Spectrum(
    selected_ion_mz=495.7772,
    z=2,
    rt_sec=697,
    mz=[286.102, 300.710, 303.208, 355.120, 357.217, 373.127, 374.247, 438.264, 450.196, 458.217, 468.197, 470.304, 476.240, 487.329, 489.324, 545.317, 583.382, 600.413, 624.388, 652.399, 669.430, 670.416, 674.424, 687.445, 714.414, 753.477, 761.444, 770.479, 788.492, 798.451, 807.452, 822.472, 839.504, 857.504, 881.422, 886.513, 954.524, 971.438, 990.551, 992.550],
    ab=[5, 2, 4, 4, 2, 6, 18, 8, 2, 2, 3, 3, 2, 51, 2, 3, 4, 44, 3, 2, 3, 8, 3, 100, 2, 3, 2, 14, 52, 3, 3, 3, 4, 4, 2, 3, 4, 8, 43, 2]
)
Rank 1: DSTSLLAKR
Match probability: 0.99
Modified residues: none
Molecular formula: C41H75N13O15
Intensity explained: 85%
Protein match: Jerky protein homolog-like (JRKL, Q9Y4A0)
Organism: Homo sapiens
Precursor neutral mass: 989.540 Da
Order not fixed by the main ion series: K8-R9
Annotated peaks: [(286.102, "b3-H2O"), (300.710, "y5^2+"), (303.208, "y2"), (357.217, "y3-NH3"), (373.127, "b4-H2O"), (374.247, "y3"), (438.264, "y8^2+"), (470.304, "y4-NH3"), (487.329, "y4"), (583.382, "y5-NH3"), (600.413, "y5"), (669.430, "y6-H2O"), (670.416, "y6-NH3"), (687.445, "y6"), (770.479, "y7-H2O"), (788.492, "y7"), (857.504, "y8-H2O"), (990.551, "parent")]

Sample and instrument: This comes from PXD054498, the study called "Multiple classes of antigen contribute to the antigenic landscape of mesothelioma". In terms of species, the sample is from Homo sapiens. Pleural effusion cells lysed; HLA class I complexes immunoprecipitated with W6/32 on Protein A resin, eluted with 10% acetic acid, filtered through a 5 kDa cutoff; Evosep One Whisper 20 SPD, timsTOF Pro 2 DDA with iRT peptides. Sample conditions: material: pleural effusion cells; clinical group: epithelioid malignant pleural mesothelioma; extract: HLA class I peptides (W6/32 immunoprecipitation). Was there a digestion step? No, the peptides were measured without protease treatment. Instrument used: Bruker Daltonics timsTOF series.